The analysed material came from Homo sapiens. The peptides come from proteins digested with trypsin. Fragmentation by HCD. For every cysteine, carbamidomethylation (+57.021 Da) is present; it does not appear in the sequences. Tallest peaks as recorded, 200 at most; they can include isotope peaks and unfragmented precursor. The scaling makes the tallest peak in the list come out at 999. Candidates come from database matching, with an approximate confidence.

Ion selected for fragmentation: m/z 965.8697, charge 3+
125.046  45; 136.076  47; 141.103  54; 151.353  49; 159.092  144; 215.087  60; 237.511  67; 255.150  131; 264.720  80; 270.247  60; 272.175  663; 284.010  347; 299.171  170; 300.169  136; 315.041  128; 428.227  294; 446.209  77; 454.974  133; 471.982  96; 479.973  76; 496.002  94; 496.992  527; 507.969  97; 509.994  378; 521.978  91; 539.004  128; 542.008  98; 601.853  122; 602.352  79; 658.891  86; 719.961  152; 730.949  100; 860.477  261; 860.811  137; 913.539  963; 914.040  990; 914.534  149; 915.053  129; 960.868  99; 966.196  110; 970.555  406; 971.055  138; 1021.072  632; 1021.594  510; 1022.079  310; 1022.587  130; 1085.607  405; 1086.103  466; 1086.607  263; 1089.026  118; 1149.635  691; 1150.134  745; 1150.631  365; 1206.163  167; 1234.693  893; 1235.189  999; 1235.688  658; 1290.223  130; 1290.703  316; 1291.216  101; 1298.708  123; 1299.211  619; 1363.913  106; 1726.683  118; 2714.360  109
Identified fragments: 601.853 = y11++, 913.539 = y17++, 970.555 = y18++, 1021.072 = y19++, 1085.607 = y20++, 1149.635 = y21++, 1206.163 = y22++, 1234.693 = y23++, 1298.708 = y24++, 300.169 = b2, 428.227 = b3, 1290.223 = y24-NH3++, 272.175 = a2, 299.171 = int IQG, 159.092 = immonium W, 602.352 = y11++ iso1, 914.040 = y17++ iso1, 914.534 = y17++ iso2, 971.055 = y18++ iso1, 1086.103 = y20++ iso1, 1086.607 = y20++ iso2, 1150.134 = y21++ iso1, 1150.631 = y21++ iso2, 1235.189 = y23++ iso1, 1235.688 = y23++ iso2
Matches:
* WIQGLQETNPTLAQIPVVFRLAGSTR - good, 90%
PTMs: none; Formula: C131H211N37O37; Monoisotopic mass: 2894.5767 Da; Error: +3.7 ppm; Explained intensity: 63%; Cleavages seen: 9 of 25; Protein's organism: Homo sapiens; Residues whose order the peaks leave open: W1-I2, P10-I15, P16-R26